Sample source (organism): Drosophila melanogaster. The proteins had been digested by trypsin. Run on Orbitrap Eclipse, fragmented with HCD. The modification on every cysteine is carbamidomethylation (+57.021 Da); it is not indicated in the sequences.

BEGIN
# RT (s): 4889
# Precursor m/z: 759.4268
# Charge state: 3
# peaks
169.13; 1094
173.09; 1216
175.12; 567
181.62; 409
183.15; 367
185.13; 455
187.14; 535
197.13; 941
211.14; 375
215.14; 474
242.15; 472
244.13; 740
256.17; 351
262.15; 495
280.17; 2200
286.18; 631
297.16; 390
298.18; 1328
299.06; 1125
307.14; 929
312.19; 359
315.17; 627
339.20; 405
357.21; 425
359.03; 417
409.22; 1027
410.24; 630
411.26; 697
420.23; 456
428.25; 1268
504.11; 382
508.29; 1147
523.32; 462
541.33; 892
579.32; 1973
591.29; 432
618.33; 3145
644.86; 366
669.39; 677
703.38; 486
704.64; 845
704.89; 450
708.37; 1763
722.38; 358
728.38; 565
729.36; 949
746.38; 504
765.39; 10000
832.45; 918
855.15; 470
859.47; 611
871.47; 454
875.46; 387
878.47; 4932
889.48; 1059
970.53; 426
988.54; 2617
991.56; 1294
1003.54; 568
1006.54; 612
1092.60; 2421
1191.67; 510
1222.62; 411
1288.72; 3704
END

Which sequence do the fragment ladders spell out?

Given a precursor m/z of 759.4268 and a charge of 3+, the neutral mass equals 2275.259 Da.

y ladder from the C-terminus, baseline water + proton = 19.018:
y1 175.12: +156.10 = R
y2 262.15: +87.03 = S
y3 409.22: +147.07 = F
y4 508.29: +99.07 = V
y5 579.32: +71.03 = A
y6 708.37: +129.05 = E
y7 765.39: +57.02 = G
y8 878.47: +113.08 = L/I
y9 991.56: +113.09 = L/I
y10 1092.60: +101.04 = T
y11 1191.67: +99.07 = V
y12 1288.72: +97.05 = P
MH+ exceeds the last y ion by 987.55, corresponding to an unresolved gap

b-ion ladder, read starting at the N-terminus, from a single proton (1.007):
b2 173.09: +172.08 = maybe A + T; order not shown
b3 286.18: +113.09 = L/I
b4 357.21: +71.03 = A
b5 428.25: +71.04 = A
b6 541.33: +113.08 = L/I
b7 669.39: +128.06 = Q
b8 832.45: +163.06 = Y
b9 889.48: +57.03 = G
b10 988.54: +99.06 = V

Putting the steps together: [172.08]LAALQYGVPVTLLGEAVFSR. This is not a full sequence. L = Leu or Ile.

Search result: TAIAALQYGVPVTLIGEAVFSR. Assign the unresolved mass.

172.08: TA, 172.085 by calculation
Whole peptide: calculated 2275.258 Da, measured 2275.259.

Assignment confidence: 0.99
Explained peaks: 175.12 = y1, 262.15 = y2, 409.22 = y3, 508.29 = y4, 579.32 = y5, 708.37 = y6, 765.39 = y7, 878.47 = y8, 991.56 = y9, 1092.60 = y10, 1191.67 = y11, 1288.72 = y12, 644.86 = y12++, 173.09 = b2, 286.18 = b3, 357.21 = b4, 428.25 = b5, 541.33 = b6, 669.39 = b7, 832.45 = b8, 889.48 = b9, 988.54 = b10, 859.47 = y16-H2O++, 339.20 = b4-H2O, 410.24 = b5-H2O, 523.32 = b6-H2O, 871.47 = b9-H2O, 970.53 = b10-H2O, 169.13 = internal-VP-CO, 185.13 = internal-AI, 187.14 = internal-TL-CO, 197.13 = internal-VP, 215.14 = internal-TL, 242.15 = internal-LQ, 256.17 = internal-AIA, 280.17 = internal-PVT-H2O, 298.18 = internal-PVT, 411.26 = internal-PVTL